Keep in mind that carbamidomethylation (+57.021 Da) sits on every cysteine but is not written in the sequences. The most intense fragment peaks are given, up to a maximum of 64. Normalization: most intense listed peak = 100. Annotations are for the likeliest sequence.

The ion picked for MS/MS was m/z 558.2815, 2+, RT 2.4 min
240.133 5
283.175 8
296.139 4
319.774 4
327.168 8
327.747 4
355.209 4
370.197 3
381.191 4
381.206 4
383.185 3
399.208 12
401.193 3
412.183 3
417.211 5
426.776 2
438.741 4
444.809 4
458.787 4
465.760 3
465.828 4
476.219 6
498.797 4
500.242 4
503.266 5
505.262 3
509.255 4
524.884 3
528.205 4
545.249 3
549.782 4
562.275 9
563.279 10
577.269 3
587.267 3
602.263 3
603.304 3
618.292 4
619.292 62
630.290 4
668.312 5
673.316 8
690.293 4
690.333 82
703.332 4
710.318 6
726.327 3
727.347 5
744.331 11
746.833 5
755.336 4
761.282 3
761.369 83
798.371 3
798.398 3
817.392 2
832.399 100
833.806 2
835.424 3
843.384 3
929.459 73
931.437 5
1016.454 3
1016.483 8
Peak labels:
240.133,internal PAA
327.168,internal SPAA
381.191,y7++
381.206,y3-H2O
399.208,y3
500.242,y10-NH3++
545.249,y4-NH3
562.275,y4
602.263,y5-NH3
619.292,y5
673.316,y6-NH3
690.333,y6
744.331,y7-NH3
761.369,y7
832.399,y8
929.459,y9
1016.483,y10
Candidate peptides:
  VSPAAAGYHSR: 99%
PTMs: none
Chemical formula: C48H74N16O15
Precursor error: -3.1 ppm
Backbone bonds with an ion: 8 of 10
Source protein: TRAF-type zinc finger domain-containing protein 1 (Trafd1, Q3UDK1)
Species: Mus musculus
Measured neutral mass: 1114.548 Da
Residues whose order the peaks leave open: H9-R11

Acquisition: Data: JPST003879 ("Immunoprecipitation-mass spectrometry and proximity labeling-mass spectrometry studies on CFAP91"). Organism(s): Mus musculus. Recorded for this sample: method: nanoLC-MS/MS, timsTOF Pro. Protease: trypsin.